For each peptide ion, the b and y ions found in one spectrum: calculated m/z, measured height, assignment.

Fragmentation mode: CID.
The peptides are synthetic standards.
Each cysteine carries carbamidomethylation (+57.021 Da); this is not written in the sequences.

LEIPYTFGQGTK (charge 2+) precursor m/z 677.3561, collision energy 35
mz 243.1339 abund 18 [b2]
mz 356.2180 abund 15 [b3]
mz 490.2620 abund 5 [y5]
mz 499.7507 abund 26 [y9²⁺]
mz 556.2928 abund 34 [y10²⁺]
mz 616.3341 abund 2 [b5]
mz 620.8140 abund 2 [y11²⁺]
mz 637.3304 abund 3 [y6]
mz 717.3818 abund 2 [b6]
mz 738.3781 abund 4 [y7]
mz 864.4502 abund 2 [b7]
mz 901.4414 abund 3 [y8]
mz 998.4942 abund 100 [y9]
mz 1049.5303 abund 1 [b9]
mz 1111.5782 abund 10 [y10]
mz 1207.5994 abund 1 [b11]

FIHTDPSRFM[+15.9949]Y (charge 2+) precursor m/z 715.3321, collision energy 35
mz 329.1166 abund 1 [y2]
mz 398.2187 abund 24 [b3]
mz 399.6927 abund 4 [b7²⁺]
mz 476.1850 abund 3 [y3]
mz 499.2664 abund 8 [b4]
mz 551.2775 abund 3 [b9²⁺]
mz 585.2559 abund 99 [y9²⁺]
mz 614.2933 abund 55 [b5]
mz 624.7952 abund 23 [b10²⁺]
mz 632.2861 abund 4 [y4]
mz 641.7979 abund 3 [y10²⁺]
mz 798.3781 abund 2 [b7]
mz 816.3709 abund 100 [y6]
mz 931.3978 abund 24 [y7]
mz 954.4792 abund 6 [b8]
mz 1032.4456 abund 34 [y8]
mz 1101.5476 abund 3 [b9]
mz 1169.5044 abund 6 [y9]

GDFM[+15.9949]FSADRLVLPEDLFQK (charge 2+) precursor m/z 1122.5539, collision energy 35
mz 422.2398 abund 7 [y3]
mz 467.1595 abund 2 [b4]
mz 535.3239 abund 30 [y4]
mz 614.2279 abund 2 [b5]
mz 650.3508 abund 11 [y5]
mz 679.3956 abund 1 [y11²⁺]
mz 701.2599 abund 1 [b6]
mz 733.3608 abund 1 [b13²⁺]
mz 772.2971 abund 2 [b7]
mz 779.3934 abund 4 [y6]
mz 815.9436 abund 2 [y14²⁺]
mz 876.4462 abund 100 [y7]
mz 887.3240 abund 5 [b8]
mz 889.4778 abund 6 [y15²⁺]
mz 911.9376 abund 5 [b16²⁺]
mz 985.4719 abund 5 [b17²⁺]
mz 989.5302 abund 42 [y8]
mz 1036.5297 abund 93 [y17²⁺]
mz 1043.4250 abund 3 [b9]
mz 1049.5011 abund 8 [b18²⁺]
mz 1088.5986 abund 7 [y9]
mz 1094.0432 abund 3 [y18²⁺]
mz 1156.5092 abund 5 [b10]
mz 1201.6827 abund 4 [y10]
mz 1255.5776 abund 37 [b11]
mz 1357.7838 abund 23 [y11]
mz 1368.6616 abund 90 [b12]
mz 1472.8108 abund 2 [y12]
mz 1543.8479 abund 2 [y13]
mz 1594.7570 abund 7 [b14]
mz 1630.8799 abund 2 [y14]
mz 1709.7839 abund 20 [b15]
mz 1822.8680 abund 5 [b16]
mz 1969.9364 abund 7 [b17]

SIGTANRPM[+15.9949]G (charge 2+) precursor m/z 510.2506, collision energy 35
mz 201.1234 abund 18 [b2]
mz 258.1448 abund 4 [b3]
mz 320.1275 abund 21 [y3]
mz 331.1580 abund 3 [y6²⁺]
mz 359.1925 abund 11 [b4]
mz 381.6818 abund 2 [y7²⁺]
mz 410.1925 abund 49 [y8²⁺]
mz 430.2296 abund 9 [b5]
mz 466.7346 abund 3 [y9²⁺]
mz 472.7346 abund 11 [b9²⁺]
mz 476.2286 abund 10 [y4]
mz 544.2725 abund 2 [b6]
mz 590.2715 abund 35 [y5]
mz 661.3086 abund 34 [y6]
mz 700.3737 abund 20 [b7]
mz 762.3563 abund 11 [y7]
mz 819.3777 abund 100 [y8]

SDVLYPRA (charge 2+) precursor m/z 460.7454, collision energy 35
mz 203.0663 abund 7 [b2]
mz 246.1561 abund 3 [y2]
mz 253.6397 abund 1 [y4²⁺]
mz 302.1347 abund 49 [b3]
mz 343.2088 abund 60 [y3]
mz 359.7159 abund 31 [y6²⁺]
mz 415.2187 abund 62 [b4]
mz 416.2216 abund 38 [b7²⁺]
mz 417.2294 abund 7 [y7²⁺]
mz 506.2722 abund 100 [y4]
mz 578.2820 abund 40 [b5]
mz 619.3562 abund 64 [y5]
mz 718.4246 abund 16 [y6]

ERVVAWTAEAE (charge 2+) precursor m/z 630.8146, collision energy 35
mz 219.0975 abund 19 [y2]
mz 286.1510 abund 3 [b2]
mz 348.1401 abund 9 [y3]
mz 371.2057 abund 2 [b6²⁺]
mz 385.2194 abund 6 [b3]
mz 419.1772 abund 11 [y4]
mz 421.7296 abund 2 [b7²⁺]
mz 457.2481 abund 6 [b8²⁺]
mz 484.2878 abund 35 [b4]
mz 520.2249 abund 67 [y5]
mz 521.7695 abund 45 [b9²⁺]
mz 555.3250 abund 33 [b5]
mz 557.2880 abund 94 [b10²⁺]
mz 566.2933 abund 4 [y10²⁺]
mz 706.3043 abund 24 [y6]
mz 741.4042 abund 100 [b6]
mz 777.3414 abund 21 [y7]
mz 842.4519 abund 30 [b7]
mz 876.4098 abund 8 [y8]
mz 913.4890 abund 30 [b8]
mz 975.4782 abund 3 [y9]
mz 1042.5316 abund 59 [b9]
mz 1113.5687 abund 25 [b10]
mz 1131.5793 abund 2 [y10]

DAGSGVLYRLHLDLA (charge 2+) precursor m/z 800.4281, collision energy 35
mz 431.2500 abund 2 [y4]
mz 487.2147 abund 3 [b6]
mz 568.3090 abund 6 [y5]
mz 585.3067 abund 21 [b11²⁺]
mz 600.2988 abund 2 [b7]
mz 606.8586 abund 4 [y10²⁺]
mz 635.3693 abund 5 [y11²⁺]
mz 641.8488 abund 20 [b12²⁺]
mz 678.8853 abund 2 [y12²⁺]
mz 681.3930 abund 4 [y6]
mz 699.3622 abund 100 [b13²⁺]
mz 707.3961 abund 5 [y13²⁺]
mz 742.9146 abund 10 [y14²⁺]
mz 755.9042 abund 61 [b14²⁺]
mz 763.3621 abund 2 [b8]
mz 837.4941 abund 7 [y7]
mz 919.4632 abund 7 [b9]
mz 1000.5574 abund 13 [y8]
mz 1032.5472 abund 14 [b10]
mz 1113.6415 abund 15 [y9]
mz 1169.6062 abund 14 [b11]
mz 1212.7100 abund 2 [y10]
mz 1269.7313 abund 2 [y11]
mz 1282.6902 abund 1 [b12]

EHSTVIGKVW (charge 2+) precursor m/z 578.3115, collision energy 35
mz 205.0972 abund 92 [y1]
mz 267.1088 abund 33 [b2]
mz 304.1656 abund 33 [y2]
mz 354.1408 abund 25 [b3]
mz 426.7323 abund 17 [b8²⁺]
mz 432.2605 abund 17 [y3]
mz 445.2607 abund 17 [y8²⁺]
mz 455.1885 abund 17 [b4]
mz 476.2665 abund 100 [b9²⁺]
mz 489.2820 abund 92 [y4]
mz 513.7902 abund 67 [y9²⁺]
mz 554.2569 abund 75 [b5]
mz 602.3661 abund 100 [y5]
mz 667.3409 abund 58 [b6]
mz 701.4344 abund 42 [y6]
mz 802.4822 abund 42 [y7]
mz 852.4574 abund 25 [b8]
mz 889.5142 abund 75 [y8]
mz 951.5258 abund 92 [b9]

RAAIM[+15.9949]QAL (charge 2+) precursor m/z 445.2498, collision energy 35
mz 132.1019 abund 2 [y1]
mz 203.1390 abund 3 [y2]
mz 331.1976 abund 3 [y3]
mz 344.1840 abund 10 [b6²⁺]
mz 379.7025 abund 100 [b7²⁺]
mz 412.2667 abund 5 [b4]
mz 478.2330 abund 4 [y4]
mz 559.3021 abund 5 [b5]
mz 687.3607 abund 10 [b6]
mz 758.3978 abund 13 [b7]

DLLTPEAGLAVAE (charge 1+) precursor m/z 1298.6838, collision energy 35
mz 559.3086 abund 1 [y6]
mz 630.3457 abund 3 [y7]
mz 740.3825 abund 3 [b7]
mz 797.4039 abund 4 [b8]
mz 856.4411 abund 39 [y9]
mz 910.4880 abund 14 [b9]
mz 957.4888 abund 12 [y10]
mz 981.5251 abund 32 [b10]
mz 1070.5729 abund 4 [y11]
mz 1080.5935 abund 100 [b11]
mz 1151.6306 abund 74 [b12]
mz 1183.6569 abund 6 [y12]

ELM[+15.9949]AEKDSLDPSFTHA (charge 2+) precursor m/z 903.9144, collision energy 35
mz 328.1616 abund 2 [y3]
mz 390.1693 abund 1 [b3]
mz 475.2299 abund 2 [y4]
mz 545.2460 abund 1 [y10²⁺]
mz 562.2620 abund 3 [y5]
mz 590.2490 abund 3 [b5]
mz 609.2935 abund 1 [y11²⁺]
mz 623.2870 abund 3 [b11²⁺]
mz 659.3148 abund 100 [y6]
mz 666.8030 abund 2 [b12²⁺]
mz 673.8148 abund 3 [y12²⁺]
mz 709.3333 abund 3 [y13²⁺]
mz 718.3440 abund 3 [b6]
mz 740.3372 abund 2 [b13²⁺]
mz 774.3417 abund 11 [y7]
mz 782.8510 abund 6 [y14²⁺]
mz 790.8611 abund 4 [b14²⁺]
mz 833.3710 abund 8 [b7]
mz 839.3931 abund 9 [y15²⁺]
mz 859.3905 abund 24 [b15²⁺]
mz 887.4258 abund 4 [y8]
mz 920.4030 abund 1 [b8]
mz 974.4578 abund 8 [y9]
mz 1033.4871 abund 7 [b9]
mz 1089.4847 abund 11 [y10]
mz 1148.5140 abund 75 [b10]
mz 1217.5797 abund 6 [y11]
mz 1332.5988 abund 1 [b12]
mz 1346.6223 abund 3 [y12]
mz 1417.6594 abund 4 [y13]
mz 1479.6672 abund 4 [b13]
mz 1580.7148 abund 4 [b14]